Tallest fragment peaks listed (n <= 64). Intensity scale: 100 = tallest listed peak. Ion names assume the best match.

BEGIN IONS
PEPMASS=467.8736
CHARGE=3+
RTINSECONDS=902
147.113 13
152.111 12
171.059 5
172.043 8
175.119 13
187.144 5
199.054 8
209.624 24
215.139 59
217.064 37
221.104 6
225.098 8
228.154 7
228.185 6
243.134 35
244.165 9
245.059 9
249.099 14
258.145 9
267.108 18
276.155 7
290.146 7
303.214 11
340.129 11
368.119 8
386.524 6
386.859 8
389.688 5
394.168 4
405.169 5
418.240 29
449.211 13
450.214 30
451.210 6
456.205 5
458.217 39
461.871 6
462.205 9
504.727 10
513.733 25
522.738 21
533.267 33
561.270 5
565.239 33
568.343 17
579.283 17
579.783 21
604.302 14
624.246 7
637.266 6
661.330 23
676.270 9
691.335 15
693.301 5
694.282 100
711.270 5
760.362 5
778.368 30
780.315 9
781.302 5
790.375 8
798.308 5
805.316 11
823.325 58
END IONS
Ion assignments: 147.113 = y1, 303.214 = y2, 152.111 = y2^2, 418.240 = y3, 209.624 = y3^2, 533.267 = y4, 604.302 = y5, 691.335 = y6, 778.368 = y7, 389.688 = y7^2, 458.217 = y8^2, 522.738 = y9^2, 579.283 = y10^2, 386.524 = y10^3, 245.059 = b2, 624.246 = b5, 711.270 = b6, 798.308 = b7, 760.362 = y7-H2O, 449.211 = y8-H2O^2, 513.733 = y9-H2O^2, 340.129 = b3-H2O, 217.064 = a2, 461.871 = prec-H2O^3, 386.859 = y10^3 iso1, 462.205 = prec-H2O^3 iso1, 579.783 = y10^2 iso1
Assignment: C(+39.99)TLEHSSADDRK [likely, 75%]

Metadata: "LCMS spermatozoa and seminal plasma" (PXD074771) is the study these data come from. Species of origin: Equus caballus. Sample conditions: material: spermatozoa (semen pellet). Cleavage enzyme: trypsin. Run on Q Exactive HF, fragmented with HCD.